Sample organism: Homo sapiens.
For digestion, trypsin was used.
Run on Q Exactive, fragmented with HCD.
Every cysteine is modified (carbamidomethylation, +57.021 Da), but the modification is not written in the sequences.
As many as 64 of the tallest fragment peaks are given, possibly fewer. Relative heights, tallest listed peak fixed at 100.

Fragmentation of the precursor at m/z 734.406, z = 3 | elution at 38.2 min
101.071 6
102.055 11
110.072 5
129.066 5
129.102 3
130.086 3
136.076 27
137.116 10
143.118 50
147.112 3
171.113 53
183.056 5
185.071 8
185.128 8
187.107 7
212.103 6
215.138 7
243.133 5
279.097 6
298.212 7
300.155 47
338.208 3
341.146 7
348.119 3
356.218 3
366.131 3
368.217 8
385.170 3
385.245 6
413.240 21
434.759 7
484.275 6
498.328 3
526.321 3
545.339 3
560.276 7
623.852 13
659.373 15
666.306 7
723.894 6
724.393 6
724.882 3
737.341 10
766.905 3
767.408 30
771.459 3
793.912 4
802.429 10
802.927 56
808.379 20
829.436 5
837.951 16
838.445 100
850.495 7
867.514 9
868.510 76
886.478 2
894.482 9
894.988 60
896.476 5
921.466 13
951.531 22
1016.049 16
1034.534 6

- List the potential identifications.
  GLELLAASEAPR[Label:13C(6)15N(4)]DPPGQAK[Label:13C(6)15N(2)]PR[Label:13C(6)15N(4)]
Assignment confidence: near certain

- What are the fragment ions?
  185.128	y1
771.459	y7
868.510	y8
434.759	y8²⁺
623.852	y11²⁺
659.373	y12²⁺
723.894	y13²⁺
767.408	y14²⁺
802.927	y15²⁺
838.445	y16²⁺
894.988	y17²⁺
951.531	y18²⁺
1016.049	y19²⁺
171.113	b2
300.155	b3
413.240	b4
526.321	b5
829.436	y16-H2O²⁺
886.478	y17-NH3²⁺
143.118	a2
385.245	a4
498.328	a5
215.138	int(LE-CO)
243.133	int(LE)
298.212	int(LLA)
338.208	int(LEL-H2O)
356.218	int(LEL)
385.170	int(SEAP)
101.071	Q immonium
102.055	E immonium
724.393	y13²⁺ 13C

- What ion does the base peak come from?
  The peak at m/z 838.445 comes from y16²⁺, that is, the last 16 residues (AASEAPRDPPGQAKPR), charge 2+.